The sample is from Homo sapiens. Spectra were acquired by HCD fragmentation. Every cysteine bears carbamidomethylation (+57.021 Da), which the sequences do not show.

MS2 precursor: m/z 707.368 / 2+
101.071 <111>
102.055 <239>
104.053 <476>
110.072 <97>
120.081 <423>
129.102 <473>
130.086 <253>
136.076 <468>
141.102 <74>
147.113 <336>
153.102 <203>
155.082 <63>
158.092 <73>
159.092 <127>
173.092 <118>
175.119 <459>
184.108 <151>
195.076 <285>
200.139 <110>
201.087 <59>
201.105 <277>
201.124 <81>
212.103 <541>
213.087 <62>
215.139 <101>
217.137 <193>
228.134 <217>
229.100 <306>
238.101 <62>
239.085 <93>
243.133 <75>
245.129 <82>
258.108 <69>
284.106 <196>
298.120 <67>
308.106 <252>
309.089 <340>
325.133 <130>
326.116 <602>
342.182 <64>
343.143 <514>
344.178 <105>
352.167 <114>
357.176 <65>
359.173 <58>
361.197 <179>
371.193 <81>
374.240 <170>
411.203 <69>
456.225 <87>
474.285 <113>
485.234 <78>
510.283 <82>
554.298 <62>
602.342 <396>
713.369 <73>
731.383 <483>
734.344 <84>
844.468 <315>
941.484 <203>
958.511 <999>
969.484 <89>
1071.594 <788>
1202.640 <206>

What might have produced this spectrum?
NPMINIEQLWR 99%

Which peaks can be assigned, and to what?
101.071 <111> imm. Q
102.055 <239> imm. E
104.053 <476> imm. M
110.072 <97> ?
120.081 <423> ?
129.102 <473> ?
130.086 <253> ?
136.076 <468> ?
141.102 <74> ?
147.113 <336> ?
153.102 <203> ?
155.082 <63> ?
158.092 <73> y1-17
159.092 <127> imm. W
173.092 <118> ?
175.119 <459> y1
184.108 <151> a2
195.076 <285> b2-17
200.139 <110> internal IN-28
201.087 <59> ?
201.105 <277> internal PM-28
201.124 <81> ?
212.103 <541> b2
213.087 <62> ?
215.139 <101> internal IE-28
217.137 <193> ?
228.134 <217> internal IN
229.100 <306> internal PM
238.101 <62> ?
239.085 <93> ?
243.133 <75> internal IE
245.129 <82> ?
258.108 <69> internal EQ
284.106 <196> ?
298.120 <67> ?
308.106 <252> ?
309.089 <340> ?
325.133 <130> b3-18
326.116 <602> b3-17
342.182 <64> internal PMI
343.143 <514> b3
344.178 <105> ?
352.167 <114> ?
357.176 <65> internal NIE
359.173 <58> internal MIN
361.197 <179> y2
371.193 <81> internal IEQ
374.240 <170> ?
411.203 <69> ?
456.225 <87> b4
474.285 <113> y3
485.234 <78> internal NIEQ
510.283 <82> ?
554.298 <62> ?
602.342 <396> y4
713.369 <73> y5-18
731.383 <483> y5
734.344 <84> ?
844.468 <315> y6
941.484 <203> y7-17
958.511 <999> y7
969.484 <89> ?
1071.594 <788> y8
1202.640 <206> y9

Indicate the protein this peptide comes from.
Cleavage stimulation factor subunit 3 (CSTF3, Q12996), residues 178 to 188.

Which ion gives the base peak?
The peak at m/z 958.511 belongs to y7, i.e. the last 7 residues (NIEQLWR), charge 1+.

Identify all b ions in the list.
b2, b3 and b4.